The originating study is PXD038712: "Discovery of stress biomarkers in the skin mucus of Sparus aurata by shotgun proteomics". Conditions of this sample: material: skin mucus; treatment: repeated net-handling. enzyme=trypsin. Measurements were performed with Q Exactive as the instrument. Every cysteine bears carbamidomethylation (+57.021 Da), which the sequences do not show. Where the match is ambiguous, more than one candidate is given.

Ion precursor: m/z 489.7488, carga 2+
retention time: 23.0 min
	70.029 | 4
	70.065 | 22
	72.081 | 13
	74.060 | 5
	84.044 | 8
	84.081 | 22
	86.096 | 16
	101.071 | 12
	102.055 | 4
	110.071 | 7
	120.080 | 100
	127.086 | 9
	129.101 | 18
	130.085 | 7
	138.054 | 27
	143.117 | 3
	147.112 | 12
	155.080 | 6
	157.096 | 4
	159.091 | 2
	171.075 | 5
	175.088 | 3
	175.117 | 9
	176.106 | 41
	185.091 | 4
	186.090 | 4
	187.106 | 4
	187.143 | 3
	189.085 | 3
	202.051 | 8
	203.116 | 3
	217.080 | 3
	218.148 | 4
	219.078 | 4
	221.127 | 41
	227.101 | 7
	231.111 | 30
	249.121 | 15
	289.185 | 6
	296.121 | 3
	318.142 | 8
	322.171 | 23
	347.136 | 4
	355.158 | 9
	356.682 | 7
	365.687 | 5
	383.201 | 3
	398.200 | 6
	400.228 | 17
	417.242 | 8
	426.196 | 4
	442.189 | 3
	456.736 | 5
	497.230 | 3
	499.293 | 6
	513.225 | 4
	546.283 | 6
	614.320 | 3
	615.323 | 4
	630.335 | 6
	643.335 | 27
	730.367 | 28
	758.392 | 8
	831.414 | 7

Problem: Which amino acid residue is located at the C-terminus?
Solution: Lysine, written K.

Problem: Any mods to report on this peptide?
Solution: Negative.

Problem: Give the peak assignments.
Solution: y1 +K 147.112, y2 +A 218.148, y3 +A 289.185, y4 +Q 417.242, y5 +E 546.283, y6 +P 643.335, y6++ 322.171, y7 +S 730.367, y7++ 365.687, y8 +T 831.414, b2 +FT 249.121, y1-H2O 129.101, y1-NH3 130.085, y7-H2O++ 356.682, b2-H2O 231.111, b3-H2O 318.142, a2 221.127, SP-CO internal 157.096, TS-H2O internal 171.075, SP internal 185.091, TS internal 189.085, PE internal 227.101, PEQ internal 355.158, PEQA internal 426.196, SPEQ internal 442.189, PEQAA internal 497.230, immonium P 70.065, immonium T 74.060, immonium E-H2O 84.044, immonium K-NH3 84.081, immonium Q 101.071, immonium E 102.055, immonium F 120.080

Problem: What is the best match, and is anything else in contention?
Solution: FTSPEQAAK (99%)
Looks chimeric with: AM[Oxidation]QMVPQR [z=2] - y1 175.117, b2 219.078, b3 347.136, y3 400.228, y4 499.293, y5 630.335, y6 758.392